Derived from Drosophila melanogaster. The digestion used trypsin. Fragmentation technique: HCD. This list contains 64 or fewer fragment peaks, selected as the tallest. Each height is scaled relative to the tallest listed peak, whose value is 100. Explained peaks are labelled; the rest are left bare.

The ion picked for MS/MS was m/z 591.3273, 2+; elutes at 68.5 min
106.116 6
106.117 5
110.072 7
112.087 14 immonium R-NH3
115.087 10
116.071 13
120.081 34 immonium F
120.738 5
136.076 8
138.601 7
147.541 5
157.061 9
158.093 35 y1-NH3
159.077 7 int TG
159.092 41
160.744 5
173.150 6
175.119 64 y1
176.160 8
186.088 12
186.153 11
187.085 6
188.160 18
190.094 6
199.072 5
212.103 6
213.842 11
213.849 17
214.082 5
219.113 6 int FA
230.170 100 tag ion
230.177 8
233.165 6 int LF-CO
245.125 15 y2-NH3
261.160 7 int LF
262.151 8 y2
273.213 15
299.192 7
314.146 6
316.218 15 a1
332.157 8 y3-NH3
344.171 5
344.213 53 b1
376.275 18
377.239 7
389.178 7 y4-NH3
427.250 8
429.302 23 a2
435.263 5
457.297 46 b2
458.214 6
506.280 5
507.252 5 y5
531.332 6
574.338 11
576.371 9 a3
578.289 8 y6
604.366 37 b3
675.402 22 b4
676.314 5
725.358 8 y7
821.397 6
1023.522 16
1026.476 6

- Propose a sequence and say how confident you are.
  [+229.1629]-NLFATGSSR - 0.99

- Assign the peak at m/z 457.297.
  m/z 457.297: b2, the first 2 residues (NL), charge 1+.

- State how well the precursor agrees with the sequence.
  Calculation gives m/z 591.3274, hence an error of -0.2 ppm.